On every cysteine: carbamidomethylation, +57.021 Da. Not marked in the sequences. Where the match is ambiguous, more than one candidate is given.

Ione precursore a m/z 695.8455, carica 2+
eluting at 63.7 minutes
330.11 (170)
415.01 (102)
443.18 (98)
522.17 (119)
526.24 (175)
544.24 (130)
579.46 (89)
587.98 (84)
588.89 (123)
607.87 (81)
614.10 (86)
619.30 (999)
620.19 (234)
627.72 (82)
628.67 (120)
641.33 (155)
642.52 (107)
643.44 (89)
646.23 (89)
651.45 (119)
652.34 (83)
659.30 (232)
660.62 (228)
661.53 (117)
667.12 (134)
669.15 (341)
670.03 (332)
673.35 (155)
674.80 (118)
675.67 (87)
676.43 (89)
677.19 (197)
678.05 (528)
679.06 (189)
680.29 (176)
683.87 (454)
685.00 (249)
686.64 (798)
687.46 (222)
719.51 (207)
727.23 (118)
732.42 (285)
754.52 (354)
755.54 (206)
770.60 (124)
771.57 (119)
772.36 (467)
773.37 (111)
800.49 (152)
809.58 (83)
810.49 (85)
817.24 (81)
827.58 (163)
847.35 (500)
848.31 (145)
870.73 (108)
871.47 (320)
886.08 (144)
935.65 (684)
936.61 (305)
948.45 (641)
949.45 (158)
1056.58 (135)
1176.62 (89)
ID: VDDLTDLPFAER
Reliability: near certain, 99%
Modifications: none | Intensity explained: 41% | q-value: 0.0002 | Order taken from the database: V1-D2, F9-R12
Assignments: y5 (619.30) | prec-H2O++ (686.64) | y8 (948.45) | y7 (847.35) | b7 (772.36) | y6 (732.42) | y5 iso1 (620.19) | b6 (659.30) | b5-H2O (526.24) | b3 (330.11) | y8 iso1 (949.45) | b6-H2O (641.33) | y7 iso1 (848.31) | b5 (544.24) | y10++ (588.89) | y4 (522.17) | b7 iso1 (773.37) | b4 (443.18) | y10 (1176.62)

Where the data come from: Digestion: trypsin. The spectra were recorded with CID fragmentation. The fragment scans are low resolution (about ±0.5 m/z).